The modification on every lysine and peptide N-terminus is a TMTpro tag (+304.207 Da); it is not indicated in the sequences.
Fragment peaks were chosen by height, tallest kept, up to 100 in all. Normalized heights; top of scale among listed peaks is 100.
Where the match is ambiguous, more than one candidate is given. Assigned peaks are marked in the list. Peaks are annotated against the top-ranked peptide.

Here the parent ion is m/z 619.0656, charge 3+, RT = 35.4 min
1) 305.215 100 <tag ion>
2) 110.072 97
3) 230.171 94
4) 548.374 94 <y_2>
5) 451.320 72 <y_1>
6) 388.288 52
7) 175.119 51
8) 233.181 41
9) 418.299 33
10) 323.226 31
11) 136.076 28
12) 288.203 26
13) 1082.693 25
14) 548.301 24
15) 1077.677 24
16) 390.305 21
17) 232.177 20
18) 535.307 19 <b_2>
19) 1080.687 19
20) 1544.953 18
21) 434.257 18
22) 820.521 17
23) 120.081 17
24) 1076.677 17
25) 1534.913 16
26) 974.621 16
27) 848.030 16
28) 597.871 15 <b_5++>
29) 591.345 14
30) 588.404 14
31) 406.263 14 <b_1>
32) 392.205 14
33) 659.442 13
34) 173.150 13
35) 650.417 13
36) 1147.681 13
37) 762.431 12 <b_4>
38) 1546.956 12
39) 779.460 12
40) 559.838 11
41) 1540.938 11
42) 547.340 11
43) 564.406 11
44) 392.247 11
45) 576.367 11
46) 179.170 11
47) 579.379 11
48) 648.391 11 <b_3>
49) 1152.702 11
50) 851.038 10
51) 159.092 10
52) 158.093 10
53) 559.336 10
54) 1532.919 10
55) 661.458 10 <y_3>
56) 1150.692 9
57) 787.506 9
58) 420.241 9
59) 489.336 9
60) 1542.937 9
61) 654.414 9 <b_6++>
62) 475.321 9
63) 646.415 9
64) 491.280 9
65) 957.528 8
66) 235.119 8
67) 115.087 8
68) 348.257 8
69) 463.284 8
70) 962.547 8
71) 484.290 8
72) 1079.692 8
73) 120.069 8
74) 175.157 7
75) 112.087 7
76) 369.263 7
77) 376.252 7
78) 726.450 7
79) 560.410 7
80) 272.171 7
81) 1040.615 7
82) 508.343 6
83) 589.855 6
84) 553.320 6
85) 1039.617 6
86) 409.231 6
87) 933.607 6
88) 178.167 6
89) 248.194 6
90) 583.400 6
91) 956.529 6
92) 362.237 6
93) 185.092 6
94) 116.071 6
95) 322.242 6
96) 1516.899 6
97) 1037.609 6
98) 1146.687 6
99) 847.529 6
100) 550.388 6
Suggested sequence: TELNKLPK
Est. probability: 0.99
Modified residues: only the fixed ones; Elemental formula: C66[13C]21H150N14[15N]6O22; Cleavages seen: 7 of 7; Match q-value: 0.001; Precursor neutral mass: 1854.175 Da

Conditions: Sampled organism(s): Homo sapiens. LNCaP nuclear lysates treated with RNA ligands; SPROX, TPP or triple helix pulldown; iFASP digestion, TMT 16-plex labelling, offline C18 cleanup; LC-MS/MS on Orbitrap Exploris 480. Sample conditions: strain: LNCaP; material: nuclear lysate. The digestion used trypsin. Recorded with HCD fragmentation (instrument: Orbitrap Exploris 480).